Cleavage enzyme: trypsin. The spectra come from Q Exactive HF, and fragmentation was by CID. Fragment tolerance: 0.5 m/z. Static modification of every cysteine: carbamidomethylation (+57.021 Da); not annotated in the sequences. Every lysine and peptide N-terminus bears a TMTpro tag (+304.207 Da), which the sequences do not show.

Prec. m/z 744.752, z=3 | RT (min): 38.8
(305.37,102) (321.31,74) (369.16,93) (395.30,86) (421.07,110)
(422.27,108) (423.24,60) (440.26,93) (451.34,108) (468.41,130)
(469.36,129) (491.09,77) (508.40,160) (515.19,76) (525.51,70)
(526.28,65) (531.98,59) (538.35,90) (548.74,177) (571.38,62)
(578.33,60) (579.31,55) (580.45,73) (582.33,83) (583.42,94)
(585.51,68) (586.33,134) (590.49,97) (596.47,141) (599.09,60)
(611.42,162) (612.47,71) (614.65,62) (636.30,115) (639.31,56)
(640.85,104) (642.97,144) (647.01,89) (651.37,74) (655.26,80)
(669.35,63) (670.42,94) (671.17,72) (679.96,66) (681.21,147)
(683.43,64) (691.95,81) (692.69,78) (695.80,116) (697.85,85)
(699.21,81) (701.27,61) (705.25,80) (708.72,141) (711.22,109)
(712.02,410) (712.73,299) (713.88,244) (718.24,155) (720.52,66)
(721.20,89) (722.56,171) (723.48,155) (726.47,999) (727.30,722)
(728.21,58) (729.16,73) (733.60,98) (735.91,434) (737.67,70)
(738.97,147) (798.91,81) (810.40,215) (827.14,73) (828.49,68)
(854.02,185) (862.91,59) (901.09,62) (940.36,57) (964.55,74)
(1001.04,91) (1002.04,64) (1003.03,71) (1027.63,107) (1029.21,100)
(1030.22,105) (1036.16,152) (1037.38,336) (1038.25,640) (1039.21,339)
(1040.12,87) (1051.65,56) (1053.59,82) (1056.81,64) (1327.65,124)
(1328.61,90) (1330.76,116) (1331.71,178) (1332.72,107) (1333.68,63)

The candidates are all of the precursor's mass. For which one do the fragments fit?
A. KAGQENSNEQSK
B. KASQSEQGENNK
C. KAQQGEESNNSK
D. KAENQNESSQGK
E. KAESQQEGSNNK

D, which is KAENQNESSQGK.

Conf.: 0.99
Peak assignments: 451.34 is y1, 508.40 is y2, 636.30 is y3, 810.40 is y5, 1053.59 is y7, 737.67 is b1, 1051.65 is b4, 590.49 is b5++, 712.02 is b7++, 798.91 is b9++, 862.91 is b10++, 854.02 is b10-H2O++, 738.97 is parent-H2O+++